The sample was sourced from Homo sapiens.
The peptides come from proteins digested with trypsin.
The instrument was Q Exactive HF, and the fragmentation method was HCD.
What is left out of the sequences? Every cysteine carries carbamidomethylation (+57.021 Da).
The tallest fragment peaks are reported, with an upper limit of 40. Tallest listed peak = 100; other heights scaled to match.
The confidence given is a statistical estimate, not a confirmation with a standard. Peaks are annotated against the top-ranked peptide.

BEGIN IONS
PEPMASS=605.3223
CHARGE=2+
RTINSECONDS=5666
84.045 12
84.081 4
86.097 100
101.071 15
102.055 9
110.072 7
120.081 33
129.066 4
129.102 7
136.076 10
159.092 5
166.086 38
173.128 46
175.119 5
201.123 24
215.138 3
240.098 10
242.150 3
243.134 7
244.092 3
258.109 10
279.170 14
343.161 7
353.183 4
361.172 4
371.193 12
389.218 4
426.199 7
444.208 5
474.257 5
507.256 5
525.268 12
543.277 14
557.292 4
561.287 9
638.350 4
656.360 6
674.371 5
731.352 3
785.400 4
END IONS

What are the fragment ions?
| m/z | ion |
|---|---|
| 84.045 | imm E-H2O |
| 86.097 | imm L/I |
| 101.071 | imm Q |
| 102.055 | imm E |
| 120.081 | imm F |
| 166.086 | y(1) |
| 173.128 | a(2) |
| 201.123 | b(2) |
| 215.138 | int. IE-CO |
| 240.098 | int. EQ-H2O |
| 242.150 | int. QL |
| 243.134 | int. IE |
| 258.109 | int. EQ |
| 279.170 | y(2) |
| 353.183 | int. IEQ-H2O |
| 361.172 | int. VSSS |
| 371.193 | int. IEQ |
| 389.218 | y(3)-H2O |
| 444.208 | b(5)-H2O |
| 543.277 | b(6)-H2O |
| 561.287 | b(6) |
| 656.360 | b(7)-H2O |
| 674.371 | b(7) |
| 785.400 | b(8)-H2O |

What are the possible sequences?
TVSSSVIEQLF
Confidence: confident, 99%

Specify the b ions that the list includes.
b2, b6 and b7.